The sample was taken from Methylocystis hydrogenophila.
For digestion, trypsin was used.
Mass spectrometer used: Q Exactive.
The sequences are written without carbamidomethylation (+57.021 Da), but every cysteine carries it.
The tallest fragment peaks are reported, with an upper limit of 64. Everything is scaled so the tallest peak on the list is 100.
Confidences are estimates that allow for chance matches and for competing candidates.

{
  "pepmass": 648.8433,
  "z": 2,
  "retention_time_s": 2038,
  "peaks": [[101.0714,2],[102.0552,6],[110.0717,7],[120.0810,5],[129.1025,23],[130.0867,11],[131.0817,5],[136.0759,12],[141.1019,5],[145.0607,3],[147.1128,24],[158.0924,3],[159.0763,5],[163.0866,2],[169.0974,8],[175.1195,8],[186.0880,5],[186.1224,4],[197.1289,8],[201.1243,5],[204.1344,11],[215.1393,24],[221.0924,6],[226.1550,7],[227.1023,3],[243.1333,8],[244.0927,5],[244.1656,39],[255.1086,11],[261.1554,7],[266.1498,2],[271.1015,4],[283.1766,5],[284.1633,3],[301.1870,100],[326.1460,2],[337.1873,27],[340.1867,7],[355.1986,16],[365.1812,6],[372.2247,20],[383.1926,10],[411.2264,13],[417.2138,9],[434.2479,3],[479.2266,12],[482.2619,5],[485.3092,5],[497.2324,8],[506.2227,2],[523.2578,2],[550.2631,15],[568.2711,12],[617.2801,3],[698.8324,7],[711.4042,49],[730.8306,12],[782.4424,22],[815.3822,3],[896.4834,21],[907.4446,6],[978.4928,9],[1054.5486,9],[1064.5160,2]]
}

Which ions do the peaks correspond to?
  102.0552 a1+
  129.1025 y1-H2O+
  130.0867 y1-NH3+
  131.0817 internal-SA-CO
  141.1019 internal-AP-CO
  147.1128 y1+
  158.0924 internal-AN-CO
  159.0763 internal-SA
  169.0974 internal-AP
  186.0880 internal-AN
  186.1224 y2-H2O+
  201.1243 internal-LS
  204.1344 y2+
  215.1393 a2+
  227.1023 internal-PE
  243.1333 b2+
  283.1766 y3-H2O+
  284.1633 y3-NH3+
  301.1870 y3+
  340.1867 internal-PEL
  355.1986 y4-NH3+
  372.2247 y4+
  383.1926 b4-H2O+
  411.2264 internal-APEL
  485.3092 y5+
  497.2324 b5-H2O+
  568.2711 b6-H2O+
  711.4042 y7+
  782.4424 y8+
  896.4834 y9+
  907.4446 b9-H2O+
  978.4928 b10-H2O+
  1054.5486 y11+

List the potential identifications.
ELSANAPELAPGK (confident)

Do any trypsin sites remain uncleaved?
No.

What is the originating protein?
Copper resistance protein CopC (F7D13_15345, A0ABX6EKJ9, Methylocystis rosea), residues 102 to 114.

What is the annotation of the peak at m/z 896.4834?
The peak at m/z 896.4834 is the ion y9+, which here means the last 9 residues (NAPELAPGK), charge 1+.